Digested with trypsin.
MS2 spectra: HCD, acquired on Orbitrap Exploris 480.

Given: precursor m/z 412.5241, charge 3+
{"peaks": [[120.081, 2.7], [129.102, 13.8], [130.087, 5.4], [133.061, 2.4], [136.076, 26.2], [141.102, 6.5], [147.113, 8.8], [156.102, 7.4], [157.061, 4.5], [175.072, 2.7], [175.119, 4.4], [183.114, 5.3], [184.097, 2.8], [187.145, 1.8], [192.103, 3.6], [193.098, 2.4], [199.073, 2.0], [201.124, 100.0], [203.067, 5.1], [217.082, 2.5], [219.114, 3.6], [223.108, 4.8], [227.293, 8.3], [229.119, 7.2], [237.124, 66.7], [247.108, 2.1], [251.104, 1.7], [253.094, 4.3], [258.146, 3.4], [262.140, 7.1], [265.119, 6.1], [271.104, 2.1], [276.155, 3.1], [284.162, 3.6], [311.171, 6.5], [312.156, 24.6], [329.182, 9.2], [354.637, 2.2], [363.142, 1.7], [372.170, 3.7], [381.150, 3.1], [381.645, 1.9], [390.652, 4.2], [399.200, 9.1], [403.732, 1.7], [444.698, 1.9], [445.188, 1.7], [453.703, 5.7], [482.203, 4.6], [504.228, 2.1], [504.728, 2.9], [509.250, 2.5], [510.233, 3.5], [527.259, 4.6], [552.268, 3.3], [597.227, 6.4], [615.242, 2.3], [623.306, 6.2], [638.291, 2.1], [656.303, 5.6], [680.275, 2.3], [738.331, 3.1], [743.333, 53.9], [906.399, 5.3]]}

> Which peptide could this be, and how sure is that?
DITYSEQHDK
Reliability: very high

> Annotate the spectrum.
{"y1": 147.113, "y2": 262.140, "y3": 399.200, "y4": 527.259, "y5": 656.303, "y6": 743.333, "y6++": 372.170, "y7": 906.399, "y7++": 453.703, "y8++": 504.228, "b2": 229.119, "y1-H2O": 129.102, "y1-NH3": 130.087, "y4-H2O": 509.250, "y4-NH3": 510.233, "y5-H2O": 638.291, "y7-H2O++": 444.698, "y7-NH3++": 445.188, "b3-H2O": 312.156, "a2": 201.124, "int SE-H2O": 199.073, "int SE": 217.082, "int YS-CO": 223.108, "int TY-CO": 237.124, "int TY-H2O": 247.108, "int YS": 251.104, "int HD": 253.094, "int TY": 265.119, "int QHD": 381.150, "int SEQH": 482.203, "imm Y": 136.076}

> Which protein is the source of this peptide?
Putative ATP-dependent RNA helicase (At2g28600, Q8RWX0), residues 144 to 153; number of other genes with the same peptide: 1.

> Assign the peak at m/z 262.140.
For m/z 262.140, the assignment is y2: the last 2 residues (DK), charge 1+.

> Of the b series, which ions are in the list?
b2.

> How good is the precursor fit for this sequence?
Against the calculated m/z of 412.5228, the error is +3.1 ppm.